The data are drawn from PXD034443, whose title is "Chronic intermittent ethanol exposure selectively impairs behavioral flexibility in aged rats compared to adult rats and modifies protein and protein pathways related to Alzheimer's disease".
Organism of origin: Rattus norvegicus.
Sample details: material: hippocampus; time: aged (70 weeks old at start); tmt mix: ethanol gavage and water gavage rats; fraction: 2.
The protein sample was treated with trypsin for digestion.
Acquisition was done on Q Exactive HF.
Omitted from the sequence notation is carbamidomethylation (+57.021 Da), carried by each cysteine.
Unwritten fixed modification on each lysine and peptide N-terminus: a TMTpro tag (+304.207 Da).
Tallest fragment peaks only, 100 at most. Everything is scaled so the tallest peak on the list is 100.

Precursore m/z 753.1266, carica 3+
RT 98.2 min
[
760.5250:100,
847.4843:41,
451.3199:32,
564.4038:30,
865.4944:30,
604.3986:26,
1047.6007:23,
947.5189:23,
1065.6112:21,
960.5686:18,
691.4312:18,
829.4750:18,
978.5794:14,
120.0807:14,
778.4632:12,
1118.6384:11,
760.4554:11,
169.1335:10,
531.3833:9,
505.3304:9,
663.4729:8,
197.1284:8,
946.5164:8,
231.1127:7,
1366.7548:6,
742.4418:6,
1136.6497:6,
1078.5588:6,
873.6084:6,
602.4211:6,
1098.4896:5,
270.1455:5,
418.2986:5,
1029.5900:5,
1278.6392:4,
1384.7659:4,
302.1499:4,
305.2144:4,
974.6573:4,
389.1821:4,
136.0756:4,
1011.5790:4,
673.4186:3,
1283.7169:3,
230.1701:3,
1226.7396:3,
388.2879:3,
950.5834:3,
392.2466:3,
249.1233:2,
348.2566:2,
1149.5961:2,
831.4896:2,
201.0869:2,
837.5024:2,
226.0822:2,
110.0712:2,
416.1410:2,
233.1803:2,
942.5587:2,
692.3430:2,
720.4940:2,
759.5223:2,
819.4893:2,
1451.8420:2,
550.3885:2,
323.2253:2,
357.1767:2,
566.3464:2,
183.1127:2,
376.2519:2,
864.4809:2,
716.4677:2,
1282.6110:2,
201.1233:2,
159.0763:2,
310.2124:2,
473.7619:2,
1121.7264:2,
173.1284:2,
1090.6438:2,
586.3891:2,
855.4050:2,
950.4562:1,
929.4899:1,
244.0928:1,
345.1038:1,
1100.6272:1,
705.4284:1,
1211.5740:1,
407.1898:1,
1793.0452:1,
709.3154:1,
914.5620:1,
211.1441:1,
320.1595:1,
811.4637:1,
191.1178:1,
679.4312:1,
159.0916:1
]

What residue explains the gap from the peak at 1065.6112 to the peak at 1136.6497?
The gap is 71.0385, which matches alanine (A), residue mass 71.0371.

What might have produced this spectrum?
SIVSSSISAFTLPVIK
Chance of being right: 0.99

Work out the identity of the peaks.
imm. F: 120.08
SA internal: 159.08
PV-CO internal: 169.13
SI-CO internal: 173.13
SI-H2O internal: 183.11
PV internal: 197.13
SI internal: 201.12
LP internal: 211.14
FT-H2O internal: 231.11
FT internal: 249.12
AFT-H2O internal: 302.15
intact tag: 305.21
LPV internal: 310.21
AFT internal: 320.16
b1: 392.25
SAFT internal: 407.19
y1: 451.32
b2: 505.33
y2: 564.40
b3-H2O: 586.39
b3: 604.40
y3: 663.47
b4-H2O: 673.42
b4: 691.43
b5-H2O: 760.46
y4: 760.53
b5: 778.46
a6: 837.50
b6-H2O: 847.48
b6: 865.49
y5: 873.61
a7: 950.58
b7-H2O: 960.57
y6: 974.66
b7: 978.58
b8-H2O: 1047.60
b8: 1065.61
b9-H2O: 1118.64
y7: 1121.73
b9: 1136.65
b10: 1283.72
b11-H2O: 1366.75
b11: 1384.77

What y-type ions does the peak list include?
y1, y2, y3, y4, y5, y6 and y7.

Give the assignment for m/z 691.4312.
The ion observed at m/z 691.4312 is b4. It represents the first 4 residues (SIVS), charge 1+.

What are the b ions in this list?
b1, b2, b3, b4, b5, b6, b7, b8, b9, b10 and b11.

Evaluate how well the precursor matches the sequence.
Expected m/z 753.1269; deviation -0.5 ppm.